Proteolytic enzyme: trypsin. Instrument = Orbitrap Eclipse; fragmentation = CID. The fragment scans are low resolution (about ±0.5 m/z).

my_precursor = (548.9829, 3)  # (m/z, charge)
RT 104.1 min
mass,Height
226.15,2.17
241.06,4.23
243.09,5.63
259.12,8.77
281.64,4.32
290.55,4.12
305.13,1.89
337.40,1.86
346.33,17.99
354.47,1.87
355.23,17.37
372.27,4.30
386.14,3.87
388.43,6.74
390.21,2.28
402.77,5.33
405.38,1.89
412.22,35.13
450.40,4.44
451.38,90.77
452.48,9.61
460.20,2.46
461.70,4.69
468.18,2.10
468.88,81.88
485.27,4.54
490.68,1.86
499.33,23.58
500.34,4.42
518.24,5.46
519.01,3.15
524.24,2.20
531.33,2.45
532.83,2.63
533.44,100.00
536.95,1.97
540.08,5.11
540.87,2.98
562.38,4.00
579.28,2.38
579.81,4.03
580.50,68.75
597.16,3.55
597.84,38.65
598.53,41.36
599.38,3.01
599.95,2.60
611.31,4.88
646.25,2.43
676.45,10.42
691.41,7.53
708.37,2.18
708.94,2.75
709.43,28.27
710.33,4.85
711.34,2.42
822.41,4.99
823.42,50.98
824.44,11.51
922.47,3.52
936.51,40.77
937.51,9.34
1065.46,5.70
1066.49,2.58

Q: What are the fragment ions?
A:
| m/z | ion |
|---|---|
| 451.38 | y1 +K[TMTpro] |
| 580.50 | y2 +E |
| 709.43 | y3 +E |
| 355.23 | y3^2 |
| 822.41 | y4 +L |
| 485.27 | y5^2 +F |
| 676.45 | b3 +[TMTpro]-IEE |
| 823.42 | b4 +F |
| 936.51 | b5 +L |
| 468.88 | b5^2 |
| 1065.46 | b6 +E |
| 533.44 | b6^2 |
| 597.84 | b7^2 +E |
| 562.38 | y2-H2O |
| 691.41 | y3-H2O |
| 412.22 | b4^2 or y4^2 |
| 452.48 | y1 isotope |
| 710.33 | y3 isotope |
| 824.44 | b4 isotope |
| 937.51 | b5 isotope |
| 1066.49 | b6 isotope |

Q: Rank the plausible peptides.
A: [TMTpro]-IEEFLEEK[TMTpro] [very strong]

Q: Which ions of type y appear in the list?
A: y1, y2, y3, y4 and y5.